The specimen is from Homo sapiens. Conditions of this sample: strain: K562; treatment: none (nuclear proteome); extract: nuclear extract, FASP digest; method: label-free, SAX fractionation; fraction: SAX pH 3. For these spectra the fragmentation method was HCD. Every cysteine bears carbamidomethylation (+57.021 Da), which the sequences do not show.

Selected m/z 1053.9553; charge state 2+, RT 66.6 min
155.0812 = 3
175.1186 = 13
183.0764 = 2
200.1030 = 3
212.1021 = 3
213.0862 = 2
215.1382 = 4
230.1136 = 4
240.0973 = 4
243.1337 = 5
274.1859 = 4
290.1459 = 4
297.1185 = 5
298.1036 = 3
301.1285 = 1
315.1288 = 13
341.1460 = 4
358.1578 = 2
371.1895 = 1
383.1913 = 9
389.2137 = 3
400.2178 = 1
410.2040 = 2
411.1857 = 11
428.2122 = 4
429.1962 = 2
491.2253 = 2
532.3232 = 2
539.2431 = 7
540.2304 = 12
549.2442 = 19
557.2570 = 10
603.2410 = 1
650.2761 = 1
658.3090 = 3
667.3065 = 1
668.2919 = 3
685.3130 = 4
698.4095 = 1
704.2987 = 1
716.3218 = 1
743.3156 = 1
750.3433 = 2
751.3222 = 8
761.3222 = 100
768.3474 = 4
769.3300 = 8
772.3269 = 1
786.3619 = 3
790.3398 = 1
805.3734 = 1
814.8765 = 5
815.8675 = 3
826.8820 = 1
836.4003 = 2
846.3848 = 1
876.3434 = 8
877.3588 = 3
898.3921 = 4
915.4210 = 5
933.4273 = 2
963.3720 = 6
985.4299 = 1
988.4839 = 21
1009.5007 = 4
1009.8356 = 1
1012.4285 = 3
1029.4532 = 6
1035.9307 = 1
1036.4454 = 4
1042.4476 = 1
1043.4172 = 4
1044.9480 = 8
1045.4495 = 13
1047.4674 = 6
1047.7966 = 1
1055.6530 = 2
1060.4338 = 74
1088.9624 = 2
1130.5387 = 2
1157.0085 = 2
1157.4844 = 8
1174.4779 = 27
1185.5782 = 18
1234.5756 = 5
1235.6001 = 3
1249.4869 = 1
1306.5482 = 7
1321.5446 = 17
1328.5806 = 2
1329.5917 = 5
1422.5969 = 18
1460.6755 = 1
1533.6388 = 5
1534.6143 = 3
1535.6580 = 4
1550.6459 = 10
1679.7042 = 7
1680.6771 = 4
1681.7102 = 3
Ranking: {"QADLEQTFNPSDPDCVDR": "near certain, 99%"}
Modifications: only the fixed ones | Molecular formula: C86H131N25O35S | Intensity explained: 73% | Precursor neutral mass: 2105.896 Da
Fragment annotation: 175.1186 -> y1+, 290.1459 -> y2+, 389.2137 -> y3+, 549.2442 -> y4+, 761.3222 -> y6+, 876.3434 -> y7+, 963.3720 -> y8+, 1060.4338 -> y9+, 1174.4779 -> y10+, 1321.5446 -> y11+, 1422.5969 -> y12+, 1550.6459 -> y13+, 1679.7042 -> y14+, 200.1030 -> b2+, 315.1288 -> b3+, 428.2122 -> b4+, 557.2570 -> b5+, 685.3130 -> b6+, 786.3619 -> b7+, 933.4273 -> b8+, 1047.4674 -> b9+, 743.3156 -> y6-H2O+, 1043.4172 -> y9-NH3+, 1533.6388 -> y13-NH3+, 183.0764 -> b2-NH3+, 297.1185 -> b3-H2O+, 298.1036 -> b3-NH3+, 410.2040 -> b4-H2O+, 411.1857 -> b4-NH3+, 539.2431 -> b5-H2O+, 540.2304 -> b5-NH3+, 667.3065 -> b6-H2O+, 668.2919 -> b6-NH3+, 768.3474 -> b7-H2O+, 769.3300 -> b7-NH3+, 915.4210 -> b8-H2O+, 1029.4532 -> b9-H2O+, 1328.5806 -> b12-H2O+, 400.2178 -> a4+, 1044.9480 -> prec-H2O++, 1045.4495 -> prec-NH3++, 212.1021 -> int NP, 213.0862 -> int DP, 215.1382 -> int LE-CO, 230.1136 -> int QT, 243.1337 -> int LE, 358.1578 -> int DLE, 371.1895 -> int LEQ, 429.1962 -> int ADLE, 491.2253 -> int QTFN